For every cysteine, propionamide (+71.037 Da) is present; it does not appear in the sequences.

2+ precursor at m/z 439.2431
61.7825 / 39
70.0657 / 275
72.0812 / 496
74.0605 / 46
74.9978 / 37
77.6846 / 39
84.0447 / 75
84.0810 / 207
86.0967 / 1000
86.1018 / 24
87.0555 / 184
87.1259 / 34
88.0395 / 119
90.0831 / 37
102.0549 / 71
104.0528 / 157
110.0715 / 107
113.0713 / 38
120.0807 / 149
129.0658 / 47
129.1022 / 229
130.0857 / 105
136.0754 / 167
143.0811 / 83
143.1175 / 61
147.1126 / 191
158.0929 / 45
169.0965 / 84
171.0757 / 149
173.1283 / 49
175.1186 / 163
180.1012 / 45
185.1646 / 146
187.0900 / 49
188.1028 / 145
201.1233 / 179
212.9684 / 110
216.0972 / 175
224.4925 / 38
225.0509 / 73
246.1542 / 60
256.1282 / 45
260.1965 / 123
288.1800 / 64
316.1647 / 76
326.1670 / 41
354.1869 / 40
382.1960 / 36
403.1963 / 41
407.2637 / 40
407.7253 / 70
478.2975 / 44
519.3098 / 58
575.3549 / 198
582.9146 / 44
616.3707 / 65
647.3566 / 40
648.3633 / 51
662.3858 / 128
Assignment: NTSPAFLK
Conf.: near certain, 99%
Not ruled out: none in contention
Monoisotopic mass: 876.4705 Da
Precursor error: +1.3 ppm
Intensity explained: 53%
Backbone bonds with an ion: 6 of 7
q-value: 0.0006
Organism: Bos taurus
Residues the ladder does not order: N1-T2
Marked peaks:
70.0657 → P immonium
74.0605 → T immonium
84.0810 → K-NH3 immonium
86.0967 → L/I immonium
87.0555 → a1
120.0807 → F immonium
129.1022 → y1-H2O
130.0857 → y1-NH3
147.1126 → y1
169.0965 → internal-PA
188.1028 → a2
216.0972 → b2
256.1282 → internal-SPA
260.1965 → y2
288.1800 → y5 2+
316.1647 → internal-PAF
403.1963 → internal-SPAF
407.2637 → y3
478.2975 → y4
575.3549 → y5
662.3858 → y6

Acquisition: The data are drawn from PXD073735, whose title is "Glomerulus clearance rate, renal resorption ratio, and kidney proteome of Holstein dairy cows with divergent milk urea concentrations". The sample derives from Bos taurus. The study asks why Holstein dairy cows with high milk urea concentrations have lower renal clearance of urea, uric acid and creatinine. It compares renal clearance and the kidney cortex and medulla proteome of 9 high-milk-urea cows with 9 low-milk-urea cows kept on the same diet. Sample details: strain: German Holstein; material: kidney cortex and medulla; medium: total mixed ration, 15% crude protein. The peptides result from digestion with trypsin. Spectra were acquired on Q Exactive HF.